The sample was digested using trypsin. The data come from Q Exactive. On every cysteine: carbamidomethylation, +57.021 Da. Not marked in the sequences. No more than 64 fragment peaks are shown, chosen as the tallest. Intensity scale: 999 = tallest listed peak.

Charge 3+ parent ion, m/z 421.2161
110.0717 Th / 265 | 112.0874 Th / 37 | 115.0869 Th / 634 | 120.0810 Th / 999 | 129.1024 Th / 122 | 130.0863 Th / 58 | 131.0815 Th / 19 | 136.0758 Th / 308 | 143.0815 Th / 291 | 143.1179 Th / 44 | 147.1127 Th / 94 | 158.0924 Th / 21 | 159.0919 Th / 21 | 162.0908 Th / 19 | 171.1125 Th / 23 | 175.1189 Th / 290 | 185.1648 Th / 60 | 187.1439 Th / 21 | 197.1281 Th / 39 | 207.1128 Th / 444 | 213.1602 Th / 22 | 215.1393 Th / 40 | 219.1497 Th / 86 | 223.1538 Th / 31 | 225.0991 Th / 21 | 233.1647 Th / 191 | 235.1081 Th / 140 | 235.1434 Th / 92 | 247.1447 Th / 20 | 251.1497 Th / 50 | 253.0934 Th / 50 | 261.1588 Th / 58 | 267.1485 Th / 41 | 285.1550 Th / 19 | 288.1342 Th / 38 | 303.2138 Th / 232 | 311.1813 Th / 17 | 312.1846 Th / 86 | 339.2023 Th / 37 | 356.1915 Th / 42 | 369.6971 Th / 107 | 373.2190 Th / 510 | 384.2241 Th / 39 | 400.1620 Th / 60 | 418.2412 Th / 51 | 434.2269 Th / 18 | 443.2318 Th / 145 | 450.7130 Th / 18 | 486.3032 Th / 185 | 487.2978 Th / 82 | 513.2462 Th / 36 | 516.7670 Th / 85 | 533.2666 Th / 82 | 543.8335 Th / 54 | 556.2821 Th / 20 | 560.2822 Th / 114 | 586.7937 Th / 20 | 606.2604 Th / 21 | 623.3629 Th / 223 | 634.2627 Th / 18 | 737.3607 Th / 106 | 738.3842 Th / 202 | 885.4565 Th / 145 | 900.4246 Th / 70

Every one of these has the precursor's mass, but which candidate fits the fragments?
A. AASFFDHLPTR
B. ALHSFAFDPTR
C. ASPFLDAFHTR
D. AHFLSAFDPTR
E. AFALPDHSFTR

Choice A (AASFFDHLPTR). Matched b and y ions per candidate: 12 for A, 3 for B, 2 for C, 3 for D and 1 for E.

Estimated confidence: almost certain
Ion assignments: 110.0717 -> H immonium; 112.0874 -> R-NH3 immonium; 115.0869 -> a2; 120.0810 -> F immonium; 143.0815 -> b2; 158.0924 -> y1-NH3; 175.1189 -> y1; 207.1128 -> int SF-CO; 223.1538 -> int HL-CO; 225.0991 -> int DH-CO; 235.1081 -> int SF; 235.1434 -> y4-NH3^2; 251.1497 -> int HL; 253.0934 -> int DH; 312.1846 -> y5^2; 356.1915 -> y3-NH3; 369.6971 -> y6^2; 373.2190 -> y3; 400.1620 -> int FDH; 434.2269 -> y7-H2O^2; 443.2318 -> y7^2; 486.3032 -> y4; 513.2462 -> int FDHL; 516.7670 -> y8^2; 560.2822 -> y9^2; 586.7937 -> y10-H2O^2; 623.3629 -> y5; 738.3842 -> y6; 885.4565 -> y7